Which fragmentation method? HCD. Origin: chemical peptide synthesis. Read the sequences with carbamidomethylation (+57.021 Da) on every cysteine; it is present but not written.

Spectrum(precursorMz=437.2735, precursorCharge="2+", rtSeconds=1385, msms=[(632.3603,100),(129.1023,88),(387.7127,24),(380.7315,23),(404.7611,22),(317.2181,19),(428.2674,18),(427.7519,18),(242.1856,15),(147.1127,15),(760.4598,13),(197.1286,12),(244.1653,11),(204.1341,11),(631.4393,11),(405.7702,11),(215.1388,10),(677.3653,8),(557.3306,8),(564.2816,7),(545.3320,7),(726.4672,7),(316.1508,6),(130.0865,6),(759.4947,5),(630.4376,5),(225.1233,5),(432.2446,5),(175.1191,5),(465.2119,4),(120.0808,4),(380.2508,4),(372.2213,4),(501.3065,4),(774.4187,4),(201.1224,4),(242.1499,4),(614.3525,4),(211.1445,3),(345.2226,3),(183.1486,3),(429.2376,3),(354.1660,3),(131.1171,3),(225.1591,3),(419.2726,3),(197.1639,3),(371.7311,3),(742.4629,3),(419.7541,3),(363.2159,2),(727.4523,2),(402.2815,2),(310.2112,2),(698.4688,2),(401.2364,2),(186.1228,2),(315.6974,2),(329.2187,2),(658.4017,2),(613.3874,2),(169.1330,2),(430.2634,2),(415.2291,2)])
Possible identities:
- LKSLDIGK	0.99
Modifications: none | Elemental formula: C39H72N10O12 | Mass error: -0.8 ppm | Share of listed intensity explained: 60% | Precursor neutral mass: 872.532 Da | Order not shown by the fragments: none
Fragment annotation: 632.3603 y6 | 129.1023 y1-18 | 380.7315 y7^2+ | 317.2181 y3 | 428.2674 prec-18^2+ | 242.1856 b2 | 147.1127 y1 | 760.4598 y7 | 204.1341 y2 | 557.3306 b5 | 545.3320 y5 | 316.1508 int. SLD | 130.0865 y1-17 | 432.2446 y4 | 372.2213 y7-17^2+ | 201.1224 int. SL | 614.3525 y6-18 | 429.2376 int. SLDI | 225.1591 b2-17 | 186.1228 y2-18 | 329.2187 b3